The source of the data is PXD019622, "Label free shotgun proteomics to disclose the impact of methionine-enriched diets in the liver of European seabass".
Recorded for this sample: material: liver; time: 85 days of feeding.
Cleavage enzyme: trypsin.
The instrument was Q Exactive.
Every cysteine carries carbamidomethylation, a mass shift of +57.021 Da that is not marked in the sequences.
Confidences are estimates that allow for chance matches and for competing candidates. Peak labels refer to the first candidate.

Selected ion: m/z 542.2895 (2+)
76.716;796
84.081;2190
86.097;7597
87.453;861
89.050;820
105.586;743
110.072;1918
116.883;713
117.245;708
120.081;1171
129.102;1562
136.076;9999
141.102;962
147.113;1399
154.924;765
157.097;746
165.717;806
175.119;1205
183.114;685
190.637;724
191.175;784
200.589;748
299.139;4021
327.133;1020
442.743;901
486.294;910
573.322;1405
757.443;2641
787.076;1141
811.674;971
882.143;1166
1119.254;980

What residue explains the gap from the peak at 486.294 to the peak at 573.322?
The spacing comes out at 87.028. That corresponds to serine (S), residue mass 87.032.

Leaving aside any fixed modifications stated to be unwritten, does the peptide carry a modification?
No, none to report.

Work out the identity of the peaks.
{"imm(K-NH3)": 84.081, "imm(L/I)": 86.097, "y1-H2O": 129.102, "imm(Y)": 136.076, "y1": 147.113, "a2": 299.139, "b2": 327.133, "y4": 486.294, "y5": 573.322, "y7": 757.443}

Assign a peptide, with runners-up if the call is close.
YYLASPELK
Confidence: 99%

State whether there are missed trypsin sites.
Count: 0.